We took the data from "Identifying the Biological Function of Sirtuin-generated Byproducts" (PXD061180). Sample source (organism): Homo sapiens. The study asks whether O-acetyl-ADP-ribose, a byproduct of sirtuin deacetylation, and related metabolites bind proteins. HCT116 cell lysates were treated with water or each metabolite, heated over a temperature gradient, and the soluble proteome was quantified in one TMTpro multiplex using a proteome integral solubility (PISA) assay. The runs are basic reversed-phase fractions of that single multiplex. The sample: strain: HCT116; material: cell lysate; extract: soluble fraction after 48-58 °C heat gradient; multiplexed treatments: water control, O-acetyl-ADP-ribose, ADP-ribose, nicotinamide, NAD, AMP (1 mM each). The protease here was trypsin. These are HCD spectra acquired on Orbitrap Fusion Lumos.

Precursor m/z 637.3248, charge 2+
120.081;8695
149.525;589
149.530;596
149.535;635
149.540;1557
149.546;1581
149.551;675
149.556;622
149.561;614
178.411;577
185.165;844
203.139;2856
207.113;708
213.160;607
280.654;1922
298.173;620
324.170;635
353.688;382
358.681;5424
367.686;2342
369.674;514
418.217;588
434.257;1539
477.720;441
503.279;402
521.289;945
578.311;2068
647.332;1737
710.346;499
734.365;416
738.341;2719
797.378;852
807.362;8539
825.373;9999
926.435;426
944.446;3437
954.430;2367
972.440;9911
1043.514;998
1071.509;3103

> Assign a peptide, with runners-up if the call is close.
(tmtpro)-ESGC(cam)SFVLA (firm)

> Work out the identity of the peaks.
immonium F 120.08, VL-CO internal 185.17, y2 203.14, VL internal 213.16, b1 434.26, b2-H2O 503.28, b2 521.29, b3 578.31, a4 710.35, b4 738.34, a5 797.38, b5-H2O 807.36, b5 825.37, a6 944.45, b6-H2O 954.43, b6 972.44, a7 1043.51, b7 1071.51

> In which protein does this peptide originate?
Calpain-1 catalytic subunit (CAPN1, P07384), residues 414 to 422.

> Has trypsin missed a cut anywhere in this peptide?
Zero.

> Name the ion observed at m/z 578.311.
That peak, m/z 578.311, is b3: the first 3 residues (ESG), charge 1+.

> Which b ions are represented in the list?
b1, b2, b3, b4, b5, b6 and b7.